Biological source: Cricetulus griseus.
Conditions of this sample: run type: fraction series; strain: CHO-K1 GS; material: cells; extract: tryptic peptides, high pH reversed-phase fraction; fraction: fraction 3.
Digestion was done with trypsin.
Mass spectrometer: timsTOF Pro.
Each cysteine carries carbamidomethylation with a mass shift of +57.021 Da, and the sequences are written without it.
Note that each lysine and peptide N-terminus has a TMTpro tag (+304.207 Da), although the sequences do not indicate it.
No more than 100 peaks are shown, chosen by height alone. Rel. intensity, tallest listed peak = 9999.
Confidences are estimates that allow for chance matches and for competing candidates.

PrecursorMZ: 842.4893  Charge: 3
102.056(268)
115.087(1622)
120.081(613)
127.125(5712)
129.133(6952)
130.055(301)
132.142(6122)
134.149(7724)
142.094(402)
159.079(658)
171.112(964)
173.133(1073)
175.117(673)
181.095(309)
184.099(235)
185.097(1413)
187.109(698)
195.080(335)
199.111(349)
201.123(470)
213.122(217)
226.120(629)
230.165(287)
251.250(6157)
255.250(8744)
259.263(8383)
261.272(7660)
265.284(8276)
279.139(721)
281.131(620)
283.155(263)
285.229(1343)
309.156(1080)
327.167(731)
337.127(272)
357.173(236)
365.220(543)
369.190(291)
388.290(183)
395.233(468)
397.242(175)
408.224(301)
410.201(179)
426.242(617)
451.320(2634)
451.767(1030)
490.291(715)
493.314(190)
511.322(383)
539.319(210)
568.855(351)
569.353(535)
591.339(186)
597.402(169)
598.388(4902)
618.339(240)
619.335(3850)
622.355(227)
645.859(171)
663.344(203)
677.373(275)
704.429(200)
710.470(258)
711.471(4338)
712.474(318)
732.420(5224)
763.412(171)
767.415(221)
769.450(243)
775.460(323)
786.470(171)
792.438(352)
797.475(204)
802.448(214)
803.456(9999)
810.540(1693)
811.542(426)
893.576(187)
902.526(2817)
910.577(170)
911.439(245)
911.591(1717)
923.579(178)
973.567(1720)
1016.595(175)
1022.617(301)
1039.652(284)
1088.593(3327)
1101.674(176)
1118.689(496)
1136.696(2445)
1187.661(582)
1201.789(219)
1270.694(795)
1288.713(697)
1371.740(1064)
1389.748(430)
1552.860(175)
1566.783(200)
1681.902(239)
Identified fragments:
mz,ion
451.320,y1
598.388,y2
711.471,y3
810.540,y4
911.591,y5
1039.652,y6
1136.696,y7
568.855,y7^2+
490.291,b2
619.335,b3
732.420,b4
803.456,b5
902.526,b6
973.567,b7
1088.593,b8
1187.661,b9
1288.713,b10
1389.748,b11
893.576,y5-H2O
1022.617,y6-NH3
511.322,y6-H2O^2+
1118.689,y7-H2O
1270.694,b10-H2O
1371.740,b11-H2O
591.339,a3
704.429,a4
775.460,a5
171.112,internal AV
201.123,internal VT
226.120,internal PQ
309.156,internal TPQ-H2O
327.167,internal TPQ
539.319,internal PQTVL
102.056,E immonium
120.081,F immonium
127.125,reporter
129.133,reporter
132.142,reporter
134.149,reporter
712.474,y3 isotope
811.542,y4 isotope
Proposed peptides:
  GQELAVADVTTPQTVLFK (prob. 99%)
Modifications: only the fixed ones
Chemical formula: C102[13C]14H191N23[15N]4O34
Monoisotopic mass: 2524.4398 Da
Mass error: +2.5 ppm
Bonds covered: 16 of 17
Source protein: NEDD8-activating enzyme E1 catalytic subunit (Uba3, A0A8C2MVW7)
Protein positions: 441-458
Neutral mass: 2524.446 Da
Specificity: one end was not made by the enzyme